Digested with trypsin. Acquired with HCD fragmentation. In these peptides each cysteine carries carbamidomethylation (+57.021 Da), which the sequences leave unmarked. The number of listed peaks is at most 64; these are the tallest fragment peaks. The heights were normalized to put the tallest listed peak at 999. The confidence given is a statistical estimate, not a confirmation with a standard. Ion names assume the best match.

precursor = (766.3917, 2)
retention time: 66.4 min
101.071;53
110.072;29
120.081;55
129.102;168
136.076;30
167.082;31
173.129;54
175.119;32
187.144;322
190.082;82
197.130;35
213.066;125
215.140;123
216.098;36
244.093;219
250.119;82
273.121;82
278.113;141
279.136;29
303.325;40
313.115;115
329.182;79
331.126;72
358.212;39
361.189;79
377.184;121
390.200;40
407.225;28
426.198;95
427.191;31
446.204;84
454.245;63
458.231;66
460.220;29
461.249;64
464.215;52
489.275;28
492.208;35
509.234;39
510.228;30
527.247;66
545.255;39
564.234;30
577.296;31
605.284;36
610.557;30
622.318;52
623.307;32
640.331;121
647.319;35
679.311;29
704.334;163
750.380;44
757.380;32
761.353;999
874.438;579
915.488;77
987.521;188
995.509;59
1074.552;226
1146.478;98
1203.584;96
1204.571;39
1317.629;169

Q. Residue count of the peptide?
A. Number of residues: 15.

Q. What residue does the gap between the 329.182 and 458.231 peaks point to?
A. The match is glutamate (E): gap 129.049, residue mass 129.043.

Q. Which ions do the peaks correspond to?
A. y1 at 175.119 | a2 at 187.144 | b2-18 at 197.130 | b2 at 215.140 | int(NE-28) at 216.098 | int(NE) at 244.093 | int(NES-18) at 313.115 | b3 at 329.182 | int(NES) at 331.126 | b4 at 458.231 | y4 at 461.249 | b5-18 at 527.247 | b5 at 545.255 | b6-18 at 640.331 | y6 at 647.319 | y7 at 704.334 | parent-18^2 at 757.380 | y8 at 761.353 | y9 at 874.438 | y10 at 987.521 | y11 at 1074.552 | y12 at 1203.584 | y13 at 1317.629

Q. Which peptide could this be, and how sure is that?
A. TINESLIGGGETANR - confident

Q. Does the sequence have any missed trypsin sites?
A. No missed cleavages.

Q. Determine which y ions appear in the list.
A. y1, y4, y6, y7, y8, y9, y10, y11, y12 and y13.

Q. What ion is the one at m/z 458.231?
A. That peak, m/z 458.231, is b4: the first 4 residues (TINE), charge 1+.